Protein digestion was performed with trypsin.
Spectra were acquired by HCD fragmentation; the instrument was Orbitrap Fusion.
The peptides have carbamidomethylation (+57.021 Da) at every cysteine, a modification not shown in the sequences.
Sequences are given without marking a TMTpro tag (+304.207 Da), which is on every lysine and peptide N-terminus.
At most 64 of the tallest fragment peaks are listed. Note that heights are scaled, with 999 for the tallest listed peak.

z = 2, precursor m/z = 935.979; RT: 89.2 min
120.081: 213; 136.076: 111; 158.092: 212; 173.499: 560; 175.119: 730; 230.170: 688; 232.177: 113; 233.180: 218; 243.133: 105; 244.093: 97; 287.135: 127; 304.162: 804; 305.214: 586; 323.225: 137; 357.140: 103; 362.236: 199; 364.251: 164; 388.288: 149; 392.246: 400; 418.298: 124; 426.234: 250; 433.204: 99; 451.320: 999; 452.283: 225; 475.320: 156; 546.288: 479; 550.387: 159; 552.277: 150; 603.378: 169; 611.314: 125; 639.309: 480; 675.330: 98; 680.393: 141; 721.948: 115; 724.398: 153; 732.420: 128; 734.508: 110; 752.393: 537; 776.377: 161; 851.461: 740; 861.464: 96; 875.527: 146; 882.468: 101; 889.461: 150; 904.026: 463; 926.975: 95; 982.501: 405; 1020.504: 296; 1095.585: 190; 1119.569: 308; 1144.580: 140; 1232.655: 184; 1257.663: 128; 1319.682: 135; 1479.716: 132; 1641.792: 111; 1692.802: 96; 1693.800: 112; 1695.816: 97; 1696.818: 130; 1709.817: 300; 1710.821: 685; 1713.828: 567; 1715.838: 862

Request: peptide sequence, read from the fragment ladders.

The precursor sits at m/z 935.979 with charge 2+, so the neutral mass is 1869.943 Da.

y ions in order from the C-terminus, measured from water plus a proton (19.018):
y1 175.119: +156.101 = R
y2 304.162: +129.043 = E
y3 433.204: +129.042 = E
y4 546.288: +113.084 = L/I
y5 675.330: +129.042 = E
y6 776.377: +101.047 = T
y7 889.461: +113.084 = L/I
y8 1020.504: +131.043 = M
y9 1119.569: +99.065 = V
y10 1232.655: +113.086 = L/I
y11 1319.682: +87.027 = S
y12 1479.716: +160.034 = C(+57.02)
Subtract the last y ion from the whole peptide (MH+): 391.23 = S with the terminal +304.21

For the b series, read from the N-terminus and start from a proton (1.007):
b1 392.246: +391.239 = S with the terminal +304.21
b2 552.277: +160.031 = C(+57.02)
b3 639.309: +87.032 = S
b4 752.393: +113.084 = L/I
b5 851.461: +99.068 = V
b6 982.501: +131.040 = M
b7 1095.585: +113.084 = L/I

Spectrum assigned to SCSIVMLTELEER (calc. 1869.950 Da). These steps cannot tell L from I.

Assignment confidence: high
Fragment ions:
y1	175.119
y2	304.162
y3	433.204
y4	546.288
y5	675.330
y6	776.377
y7	889.461
y8	1020.504
y9	1119.569
y10	1232.655
y11	1319.682
y12	1479.716
b1	392.246
b2	552.277
b3	639.309
b4	752.393
b5	851.461
b6	982.501
b7	1095.585
y1-NH3	158.092
y2-NH3	287.135
a1	364.251
a3	611.314
a4	724.398
precursor-H2O++	926.975
int(EL)	243.133
intact tag	305.214